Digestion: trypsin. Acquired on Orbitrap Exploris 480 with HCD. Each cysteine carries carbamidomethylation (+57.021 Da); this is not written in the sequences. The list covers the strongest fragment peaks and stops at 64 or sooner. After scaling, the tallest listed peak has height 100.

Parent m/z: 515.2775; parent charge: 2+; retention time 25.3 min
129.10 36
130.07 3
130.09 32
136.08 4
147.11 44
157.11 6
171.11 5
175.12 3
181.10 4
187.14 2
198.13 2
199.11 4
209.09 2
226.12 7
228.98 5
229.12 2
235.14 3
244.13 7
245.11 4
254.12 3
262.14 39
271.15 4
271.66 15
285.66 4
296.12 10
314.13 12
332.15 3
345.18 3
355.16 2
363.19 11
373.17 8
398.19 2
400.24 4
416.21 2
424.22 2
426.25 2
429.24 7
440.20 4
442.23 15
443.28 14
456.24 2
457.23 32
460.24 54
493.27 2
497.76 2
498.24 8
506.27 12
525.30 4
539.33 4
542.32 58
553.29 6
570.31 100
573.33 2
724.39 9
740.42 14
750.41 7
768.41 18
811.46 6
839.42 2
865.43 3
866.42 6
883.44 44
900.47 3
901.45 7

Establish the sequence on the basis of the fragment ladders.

The neutral mass of the precursor (m/z 515.2775, 2+) is 1028.540 Da.

From the C-terminus, the y series, with water plus one proton (19.018) as its origin:
y1 147.11: +128.09 = K
y2 262.14: +115.03 = D
y3 363.19: +101.05 = T
y4 460.24: +97.05 = P
y5 573.33: +113.09 = L/I
MH+ - last y ion: 456.22 = a stretch of undetermined residues

b series from the N-terminal end, starting value H+ (1.007):
b2 271.15: +270.14 = possibly N + R (order not shown)
b3 457.23: +186.08 = W
b4 570.31: +113.08 = L/I
b6 768.41: +198.10 = possibly P + T (order not shown)
b7 883.44: +115.03 = D
The whole peptide (MH+ - H2O) lies 128.10 above the last b ion, matching K

From these steps alone: <270.14>WLPTDK. L = Leu or Ile.

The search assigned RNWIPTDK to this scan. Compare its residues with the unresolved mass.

- RN: calculated 270.144, observed 270.14
The peptide's calculated mass is 1028.540 Da.

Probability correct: 0.99
Ion assignments:
129.10  y1-H2O+
130.09  y1-NH3+
147.11  y1+
171.11  PT-CO internal
181.10  PT-H2O internal
199.11  PT internal
244.13  y2-H2O+
245.11  y2-NH3+
254.12  b2-NH3+
262.14  y2+
271.15  b2+
285.66  b4++
296.12  PTD-H2O internal
314.13  PTD internal
345.18  y3-H2O+
363.19  y3+
429.24  a3+
440.20  b3-NH3+
442.23  b7++
457.23  b3+
460.24  y4+
506.27  prec-H2O++
542.32  a4+
553.29  b4-NH3+
570.31  b4+
573.33  y5+
740.42  a6+
750.41  b6-H2O+
768.41  b6+
865.43  b7-H2O+
866.42  b7-NH3+
883.44  b7+